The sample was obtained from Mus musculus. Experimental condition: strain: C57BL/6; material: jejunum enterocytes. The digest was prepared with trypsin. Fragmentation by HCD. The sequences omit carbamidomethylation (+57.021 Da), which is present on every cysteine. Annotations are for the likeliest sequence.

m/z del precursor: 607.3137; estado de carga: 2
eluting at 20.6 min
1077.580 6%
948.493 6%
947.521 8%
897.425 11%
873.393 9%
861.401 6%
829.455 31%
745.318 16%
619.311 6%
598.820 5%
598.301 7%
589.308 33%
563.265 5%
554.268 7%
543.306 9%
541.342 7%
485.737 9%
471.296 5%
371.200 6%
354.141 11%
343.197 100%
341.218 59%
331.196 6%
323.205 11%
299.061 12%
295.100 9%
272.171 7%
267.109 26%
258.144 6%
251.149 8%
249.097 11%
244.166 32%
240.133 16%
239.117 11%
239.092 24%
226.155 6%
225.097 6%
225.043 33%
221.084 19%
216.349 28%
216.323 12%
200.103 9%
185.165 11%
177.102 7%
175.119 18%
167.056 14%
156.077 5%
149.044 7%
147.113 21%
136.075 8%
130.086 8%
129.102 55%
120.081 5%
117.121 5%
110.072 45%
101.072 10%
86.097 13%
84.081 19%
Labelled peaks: y(3) at 341.218, y(1)-H2O at 129.102, imm. H at 110.072, y(2) at 244.166, b(2) at 267.109, y(1) at 147.113, imm. K-NH3 at 84.081, b(6) at 745.318, y(3)-H2O at 323.205, a(2) at 239.117, b(3) at 354.141, b(2)-H2O at 249.097, b(8)^2 at 485.737, y(8) at 947.521, y(1)-NH3 at 130.086, imm. Y at 136.075, y(2)-H2O at 226.155
ID: HESVEYKPPK 99%
Elemental formula: C55H84N14O17 | Calculated monoisotopic mass: 1212.6139 Da | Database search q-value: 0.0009 | Protein: Ubiquitin carboxyl-terminal hydrolase 15 (Usp15, Q8R5H1) | Protein positions: 773-782 | Organism: Mus musculus | Neutral mass: 1212.613 Da | Residues whose order the peaks leave open: H1-E2, V4-Y6